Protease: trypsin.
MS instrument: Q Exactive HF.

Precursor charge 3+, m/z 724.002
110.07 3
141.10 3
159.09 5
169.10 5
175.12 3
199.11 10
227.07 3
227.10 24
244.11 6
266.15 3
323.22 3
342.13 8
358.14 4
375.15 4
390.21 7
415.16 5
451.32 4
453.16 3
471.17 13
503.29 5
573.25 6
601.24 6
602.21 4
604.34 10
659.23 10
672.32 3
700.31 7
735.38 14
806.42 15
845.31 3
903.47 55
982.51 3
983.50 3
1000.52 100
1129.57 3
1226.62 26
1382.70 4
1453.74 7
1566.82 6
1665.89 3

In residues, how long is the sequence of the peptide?
Length: 20 residues.

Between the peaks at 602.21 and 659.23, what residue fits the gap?
Subtraction gives 57.02, which matches the residue mass of glycine (G) (57.02).

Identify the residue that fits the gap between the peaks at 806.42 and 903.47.
Peak-to-peak difference 97.05; matches proline (P), residue mass 97.05.

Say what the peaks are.
175.12 (y1+), 390.21 (y4+), 503.29 (y5+), 604.34 (y6+), 735.38 (y7+), 806.42 (y8+), 903.47 (y9+), 1000.52 (y10+), 1129.57 (y11+), 1226.62 (y12+), 342.13 (b3+), 471.17 (b4+), 602.21 (b5+), 659.23 (b6+), 845.31 (b7+), 982.51 (y10-H2O+), 983.50 (y10-NH3+), 227.07 (b2-H2O+), 453.16 (b4-H2O+), 141.10 (internal-PA-CO), 169.10 (internal-PA), 199.11 (internal-PE-CO), 227.10 (internal-PE), 244.11 (internal-GW), 266.15 (internal-PPA), 358.14 (internal-PEM), 375.15 (internal-MGW), 415.16 (internal-PEMG), 601.24 (internal-PEMGW), 700.31 (internal-PEMGWV), 159.09 (imm(W))

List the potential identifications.
[+42.0106]-SDPEMGWVPEPPAMTLGASR
Estimated confidence: very high, 99%

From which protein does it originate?
Copine-6 (Cpne6, A6KH05), residues 2 to 21.

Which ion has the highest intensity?
m/z 1000.52 represents y10+, namely the last 10 residues (PPAMTLGASR), charge 1+.

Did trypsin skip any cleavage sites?
Missed sites: 0.

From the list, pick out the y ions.
y1, y4, y5, y6, y7, y8, y9, y10, y11 and y12.